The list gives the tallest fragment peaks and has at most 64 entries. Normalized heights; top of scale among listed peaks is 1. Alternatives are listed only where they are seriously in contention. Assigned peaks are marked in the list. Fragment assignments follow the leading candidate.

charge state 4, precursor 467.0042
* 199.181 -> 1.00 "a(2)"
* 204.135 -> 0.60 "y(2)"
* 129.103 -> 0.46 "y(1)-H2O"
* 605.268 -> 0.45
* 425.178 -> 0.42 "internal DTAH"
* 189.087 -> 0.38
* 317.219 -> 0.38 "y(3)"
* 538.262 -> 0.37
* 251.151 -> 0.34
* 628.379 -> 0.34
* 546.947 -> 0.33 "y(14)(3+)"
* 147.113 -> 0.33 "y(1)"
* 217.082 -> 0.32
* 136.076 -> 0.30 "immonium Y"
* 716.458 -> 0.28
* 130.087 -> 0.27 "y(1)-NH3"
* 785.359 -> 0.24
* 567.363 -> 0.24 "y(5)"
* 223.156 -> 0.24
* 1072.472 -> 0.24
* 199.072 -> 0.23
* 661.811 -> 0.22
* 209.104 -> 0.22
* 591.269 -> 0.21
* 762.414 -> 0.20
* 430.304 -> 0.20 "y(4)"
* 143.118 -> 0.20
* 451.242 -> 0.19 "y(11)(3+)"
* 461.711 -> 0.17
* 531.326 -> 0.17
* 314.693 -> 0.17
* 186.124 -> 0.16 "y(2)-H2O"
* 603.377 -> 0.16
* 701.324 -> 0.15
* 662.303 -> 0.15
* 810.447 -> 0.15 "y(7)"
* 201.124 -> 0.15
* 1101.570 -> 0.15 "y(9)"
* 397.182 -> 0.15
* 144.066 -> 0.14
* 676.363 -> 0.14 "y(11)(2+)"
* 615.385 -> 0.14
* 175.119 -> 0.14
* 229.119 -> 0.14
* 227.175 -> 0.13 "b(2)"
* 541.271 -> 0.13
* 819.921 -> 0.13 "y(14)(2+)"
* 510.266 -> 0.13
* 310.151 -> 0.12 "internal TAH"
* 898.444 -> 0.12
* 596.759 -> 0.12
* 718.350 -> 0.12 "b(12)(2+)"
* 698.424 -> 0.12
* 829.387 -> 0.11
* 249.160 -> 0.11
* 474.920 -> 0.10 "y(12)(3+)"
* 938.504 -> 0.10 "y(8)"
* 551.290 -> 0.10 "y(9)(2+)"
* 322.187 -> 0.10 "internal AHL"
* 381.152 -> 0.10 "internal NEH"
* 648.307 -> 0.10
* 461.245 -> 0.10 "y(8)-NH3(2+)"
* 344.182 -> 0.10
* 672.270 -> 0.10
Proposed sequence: LIDTAHLYQNEHIIGK
ID confidence: secure, 99%
Calculated mass: 1863.9843 Da; Precursor mass error: +1.8 ppm; Explained intensity: 46%; Cleavages seen: 11 of 15; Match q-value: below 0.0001; Stretches of unproven order: D3-T4, H6-L7, N10-E11

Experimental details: The protease here was trypsin. Fragmentation | HCD.